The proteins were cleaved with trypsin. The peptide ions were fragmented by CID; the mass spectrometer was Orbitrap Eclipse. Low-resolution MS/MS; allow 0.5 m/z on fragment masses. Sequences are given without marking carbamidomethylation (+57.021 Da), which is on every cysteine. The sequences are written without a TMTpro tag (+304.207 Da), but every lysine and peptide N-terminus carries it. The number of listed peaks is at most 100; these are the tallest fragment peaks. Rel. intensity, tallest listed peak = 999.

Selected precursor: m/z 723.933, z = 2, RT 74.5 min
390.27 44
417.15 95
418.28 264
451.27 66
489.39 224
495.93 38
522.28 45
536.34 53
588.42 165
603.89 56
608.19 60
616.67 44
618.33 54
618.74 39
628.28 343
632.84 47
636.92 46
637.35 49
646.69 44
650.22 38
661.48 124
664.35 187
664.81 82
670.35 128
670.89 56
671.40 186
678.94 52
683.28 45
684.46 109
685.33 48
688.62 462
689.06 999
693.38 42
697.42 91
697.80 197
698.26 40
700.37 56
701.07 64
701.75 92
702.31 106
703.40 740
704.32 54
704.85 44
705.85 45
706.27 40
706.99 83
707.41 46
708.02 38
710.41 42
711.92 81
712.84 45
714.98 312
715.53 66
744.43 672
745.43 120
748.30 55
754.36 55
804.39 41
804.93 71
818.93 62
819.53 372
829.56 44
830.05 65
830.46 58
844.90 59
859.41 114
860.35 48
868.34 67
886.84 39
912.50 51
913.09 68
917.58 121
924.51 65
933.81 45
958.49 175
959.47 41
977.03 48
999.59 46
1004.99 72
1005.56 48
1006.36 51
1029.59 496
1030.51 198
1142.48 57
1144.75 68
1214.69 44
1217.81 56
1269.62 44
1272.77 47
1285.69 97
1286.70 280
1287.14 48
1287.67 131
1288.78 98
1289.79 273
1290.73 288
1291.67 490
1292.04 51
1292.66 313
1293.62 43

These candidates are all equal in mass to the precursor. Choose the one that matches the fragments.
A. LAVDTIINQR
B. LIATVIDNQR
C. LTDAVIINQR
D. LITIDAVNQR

A
b and y ions matched: 13 for A, 8 for B, 9 for C and 10 for D.

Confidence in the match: confident, 99%
Peak identities: 390.27 -> a1; 417.15 -> y3; 418.28 -> b1; 489.39 -> b2; 588.42 -> b3; 703.40 -> b4; 704.32 -> b4 iso1; 714.98 -> parent-H2O²⁺; 744.43 -> y6; 745.43 -> y6 iso1; 804.39 -> b5; 859.41 -> y7; 860.35 -> y7 iso1; 917.58 -> b6; 958.49 -> y8; 959.47 -> y8 iso1; 1029.59 -> y9; 1030.51 -> y9 iso1; 1144.75 -> b8; 1272.77 -> b9